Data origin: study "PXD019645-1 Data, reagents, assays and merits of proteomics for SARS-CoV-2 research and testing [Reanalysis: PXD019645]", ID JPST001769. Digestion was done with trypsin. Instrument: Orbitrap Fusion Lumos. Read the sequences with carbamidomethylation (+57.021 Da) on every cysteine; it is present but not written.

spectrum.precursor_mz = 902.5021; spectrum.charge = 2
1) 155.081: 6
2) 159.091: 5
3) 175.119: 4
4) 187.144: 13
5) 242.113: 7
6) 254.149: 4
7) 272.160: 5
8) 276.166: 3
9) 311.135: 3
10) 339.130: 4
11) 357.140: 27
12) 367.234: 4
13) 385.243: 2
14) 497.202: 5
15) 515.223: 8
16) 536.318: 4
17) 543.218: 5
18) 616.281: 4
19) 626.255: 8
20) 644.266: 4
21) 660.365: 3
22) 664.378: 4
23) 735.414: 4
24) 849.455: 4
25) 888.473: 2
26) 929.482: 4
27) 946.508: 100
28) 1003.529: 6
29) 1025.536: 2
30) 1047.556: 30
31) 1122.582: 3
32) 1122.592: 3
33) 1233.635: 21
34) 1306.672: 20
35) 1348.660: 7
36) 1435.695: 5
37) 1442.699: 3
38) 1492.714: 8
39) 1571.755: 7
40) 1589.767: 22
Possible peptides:
  AISLLPSPHLDEVGISR [90%]
Bonds covered: 8 of 16
Precursor neutral mass: 1802.990 Da
Marked peaks: 175.119 y(1), 254.149 b(3)-H2O, 272.160 b(3), 367.234 b(4)-H2O, 385.243 b(4), 660.365 y(6), 888.473 y(8), 1025.536 y(9), 1122.592 y(10), 1306.672 y(12)
Looks chimeric with: TLPGSDWTPNAQFITR (2+), giving 276.166 y(2), 536.318 y(4), 664.378 y(5), 735.414 y(6), 849.455 y(7), 946.508 y(8), 1047.556 y(9), 1233.635 y(10), 1348.660 y(11), 1435.695 y(12), 1492.714 y(13), 1589.767 y(14)